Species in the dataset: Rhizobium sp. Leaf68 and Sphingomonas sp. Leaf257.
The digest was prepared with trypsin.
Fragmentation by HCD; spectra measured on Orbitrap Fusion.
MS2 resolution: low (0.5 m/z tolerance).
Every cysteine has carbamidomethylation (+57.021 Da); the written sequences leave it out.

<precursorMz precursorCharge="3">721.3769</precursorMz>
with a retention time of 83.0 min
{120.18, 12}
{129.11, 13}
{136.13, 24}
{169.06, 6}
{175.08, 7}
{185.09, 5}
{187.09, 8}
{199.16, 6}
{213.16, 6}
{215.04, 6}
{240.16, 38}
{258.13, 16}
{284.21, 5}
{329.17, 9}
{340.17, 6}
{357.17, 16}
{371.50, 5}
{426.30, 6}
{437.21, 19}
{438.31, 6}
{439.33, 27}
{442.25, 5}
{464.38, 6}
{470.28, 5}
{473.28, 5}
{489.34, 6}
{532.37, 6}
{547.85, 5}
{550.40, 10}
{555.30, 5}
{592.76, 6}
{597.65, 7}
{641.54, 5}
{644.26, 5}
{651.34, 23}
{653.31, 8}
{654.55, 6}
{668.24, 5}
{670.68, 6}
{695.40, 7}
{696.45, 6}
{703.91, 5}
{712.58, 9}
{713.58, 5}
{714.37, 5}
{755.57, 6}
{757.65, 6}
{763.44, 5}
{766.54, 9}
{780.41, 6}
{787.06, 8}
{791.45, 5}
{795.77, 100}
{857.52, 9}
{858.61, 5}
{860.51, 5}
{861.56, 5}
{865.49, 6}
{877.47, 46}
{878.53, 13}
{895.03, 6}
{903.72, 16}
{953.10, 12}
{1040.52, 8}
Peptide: (carb)-TLVSEPPNKLYPETFVER
Probability: 0.85
Monoisotopic mass: 2161.1055 Da
Mass error: +1.5 ppm
Share of listed intensity explained: 59%
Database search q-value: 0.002
Protein match: Probable cytosol aminopeptidase (pepA, A0A7Y7QU81)
Location: 175-192
Interpreted peaks:
| m/z | ion |
|---|---|
| 175.08 | y1 |
| 550.40 | y4 |
| 651.34 | y5 |
| 780.41 | y6 |
| 877.47 | y7 |
| 439.33 | y7 2+ |
| 1040.52 | y8 |
| 641.54 | y10 2+ |
| 795.77 | y13 2+ |
| 903.72 | y15 2+ |
| 953.10 | y16 2+ |
| 258.13 | b2 |
| 357.17 | b3 |
| 532.37 | y4-H2O |
| 240.16 | b2-H2O |
| 426.30 | b4-H2O |
| 555.30 | b5-H2O |
| 329.17 | a3 |
| 120.18 | immonium F |
| 136.13 | immonium Y |
| 878.53 | y7 M+1 |